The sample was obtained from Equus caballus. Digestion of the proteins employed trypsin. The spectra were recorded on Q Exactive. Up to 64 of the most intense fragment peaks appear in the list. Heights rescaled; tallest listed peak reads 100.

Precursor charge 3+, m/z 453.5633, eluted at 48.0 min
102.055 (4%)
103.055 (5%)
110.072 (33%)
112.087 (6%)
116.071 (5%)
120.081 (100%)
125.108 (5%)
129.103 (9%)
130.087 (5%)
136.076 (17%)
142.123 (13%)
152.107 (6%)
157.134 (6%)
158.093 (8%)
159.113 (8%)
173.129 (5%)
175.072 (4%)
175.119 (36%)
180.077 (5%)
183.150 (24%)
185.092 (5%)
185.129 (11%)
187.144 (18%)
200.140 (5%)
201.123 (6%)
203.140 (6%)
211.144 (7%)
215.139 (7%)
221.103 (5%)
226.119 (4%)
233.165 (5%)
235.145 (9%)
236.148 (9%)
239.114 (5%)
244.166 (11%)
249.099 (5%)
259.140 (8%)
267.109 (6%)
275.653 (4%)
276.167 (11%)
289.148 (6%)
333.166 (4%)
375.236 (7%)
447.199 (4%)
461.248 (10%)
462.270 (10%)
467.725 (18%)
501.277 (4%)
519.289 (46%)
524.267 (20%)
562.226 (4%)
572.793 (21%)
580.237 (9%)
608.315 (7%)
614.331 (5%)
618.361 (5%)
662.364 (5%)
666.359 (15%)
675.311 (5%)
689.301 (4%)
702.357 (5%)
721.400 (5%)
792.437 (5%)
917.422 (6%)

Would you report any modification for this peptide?
The answer is no.

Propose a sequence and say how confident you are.
1. DPEHTLFGSVTR (prob. 0.99)

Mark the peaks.
120.081 → F immonium
519.289 → y5
175.119 → y1
110.072 → H immonium
187.144 → internal TL-CO
666.359 → y6
276.167 → y2
462.270 → y4
580.237 → b5
259.140 → y2-NH3
158.093 → y1-NH3
215.139 → internal TL
375.236 → y3
112.087 → R-NH3 immonium
267.109 → internal EH
201.123 → internal VT
185.092 → a2
173.129 → internal VT-CO
221.103 → internal HT-H2O
249.099 → internal EH-H2O
675.311 → b6-H2O
239.114 → internal HT
562.226 → b5-H2O
102.055 → E immonium
501.277 → y5-H2O

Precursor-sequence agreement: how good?
The computed m/z is 453.5615; the error is therefore +4.0 ppm.